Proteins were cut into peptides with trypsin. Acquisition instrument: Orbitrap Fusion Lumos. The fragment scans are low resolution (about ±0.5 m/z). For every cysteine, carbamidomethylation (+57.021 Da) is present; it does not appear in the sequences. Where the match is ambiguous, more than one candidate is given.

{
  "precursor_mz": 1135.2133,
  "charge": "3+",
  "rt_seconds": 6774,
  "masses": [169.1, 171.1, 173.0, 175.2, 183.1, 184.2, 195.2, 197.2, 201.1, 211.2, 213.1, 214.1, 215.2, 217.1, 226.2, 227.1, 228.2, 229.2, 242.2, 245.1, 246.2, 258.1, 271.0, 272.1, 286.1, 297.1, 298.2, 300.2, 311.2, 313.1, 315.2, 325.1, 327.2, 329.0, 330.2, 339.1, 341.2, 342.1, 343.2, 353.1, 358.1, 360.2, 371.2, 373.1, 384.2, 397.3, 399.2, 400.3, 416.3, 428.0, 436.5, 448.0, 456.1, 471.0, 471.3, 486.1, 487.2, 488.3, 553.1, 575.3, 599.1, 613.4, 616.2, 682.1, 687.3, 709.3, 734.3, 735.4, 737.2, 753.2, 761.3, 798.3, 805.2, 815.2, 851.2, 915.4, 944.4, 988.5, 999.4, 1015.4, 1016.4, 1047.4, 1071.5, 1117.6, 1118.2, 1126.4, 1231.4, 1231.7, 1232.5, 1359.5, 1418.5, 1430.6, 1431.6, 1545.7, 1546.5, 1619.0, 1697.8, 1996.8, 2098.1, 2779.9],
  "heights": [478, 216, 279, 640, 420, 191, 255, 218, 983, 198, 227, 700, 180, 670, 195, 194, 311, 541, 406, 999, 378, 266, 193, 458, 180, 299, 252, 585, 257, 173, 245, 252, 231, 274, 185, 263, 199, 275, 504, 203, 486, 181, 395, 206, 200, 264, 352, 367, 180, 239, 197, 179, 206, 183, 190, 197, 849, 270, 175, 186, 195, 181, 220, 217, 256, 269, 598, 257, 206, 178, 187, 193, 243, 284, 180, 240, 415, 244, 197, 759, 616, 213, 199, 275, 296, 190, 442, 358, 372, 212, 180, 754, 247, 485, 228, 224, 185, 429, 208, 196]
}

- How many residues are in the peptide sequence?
  Residues: 32.

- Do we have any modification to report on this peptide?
  No, none.

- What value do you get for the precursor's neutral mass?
  3402.618 Da, found by subtracting 1.00728 from the m/z and multiplying the difference by 3.

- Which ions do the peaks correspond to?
  175.2: y1 +R
245.1: y4(2+) +ELA
616.2: y5 +Q
687.3: y6 +A
815.2: y7 +Q
944.4: y8 +E
1015.4: y9 +A
1231.4: y11 +TD
1359.5: y12 +K
1430.6: y13 +A
1545.7: y14 +D
1996.8: y18
999.4: y18(2+)
2098.1: y19 +T
1118.2: y20(2+) +H
214.1: b3 +AAA
343.2: b4 +E
228.2: y2-18
341.2: y3-18
342.1: y3-17
798.3: y7-17
325.1: b4-18
471.3: y4-17 or a6
1016.4: y9+i
1431.6: y13+i
1546.5: y14+i

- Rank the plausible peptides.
  AAAEVGAPFIEIHTGCYADAKTDAEQAQELAR
Estimated probability: 99%

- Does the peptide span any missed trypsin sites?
  1 missed: after K21.